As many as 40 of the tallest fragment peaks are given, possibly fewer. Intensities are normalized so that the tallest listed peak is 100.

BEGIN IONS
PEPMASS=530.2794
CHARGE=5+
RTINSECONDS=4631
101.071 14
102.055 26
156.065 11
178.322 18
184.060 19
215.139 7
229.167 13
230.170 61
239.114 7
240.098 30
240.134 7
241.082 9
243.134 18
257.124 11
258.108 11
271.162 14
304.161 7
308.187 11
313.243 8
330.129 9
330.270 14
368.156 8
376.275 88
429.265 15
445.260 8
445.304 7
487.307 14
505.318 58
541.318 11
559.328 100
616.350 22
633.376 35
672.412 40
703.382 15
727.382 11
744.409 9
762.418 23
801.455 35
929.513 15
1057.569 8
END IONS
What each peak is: {"376.275": "y1", "505.318": "y2", "633.376": "y3", "762.418": "y4", "559.328": "b2", "672.412": "b3", "801.455": "b4", "929.513": "b5", "1057.569": "b6", "487.307": "y2-H2O", "616.350": "y3-NH3", "308.187": "y3-H2O²⁺", "744.409": "y4-H2O", "541.318": "b2-H2O", "271.162": "b2-H2O²⁺", "215.139": "int. LE-CO", "240.098": "int. EQ-H2O", "243.134": "int. LE", "257.124": "int. QQ", "258.108": "int. EQ", "330.129": "int. VDD", "101.071": "immonium Q", "102.055": "immonium E", "230.170": "tag ion"}
Plausible peptides:
  [TMT6plex]-TK[Succinyl]LEQQVDDLEGSLEQEK[TMT6plex] (0.90)
PTMs: a TMT 6/10/11-plex tag on the N-terminus, succinylation on K2 and a TMT 6/10/11-plex tag on K18
Matched intensity: 79%
Backbone bonds with an ion: 9 of 17

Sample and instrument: In terms of species, the sample is from Mus musculus. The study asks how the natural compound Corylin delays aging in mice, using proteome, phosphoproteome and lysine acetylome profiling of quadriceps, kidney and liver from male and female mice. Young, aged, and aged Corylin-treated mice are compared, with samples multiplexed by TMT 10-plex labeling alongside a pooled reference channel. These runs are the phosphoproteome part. Sample conditions: strain: C57BL/6J; material: quadriceps muscle; extract: TiO2 phosphopeptide enrichment (acetyl-lysine flow-through); sex: female; mixed groups: young, aged, aged + Corylin, pooled reference. Proteins were digested with trypsin. Mass spectrometer: Orbitrap Fusion Lumos.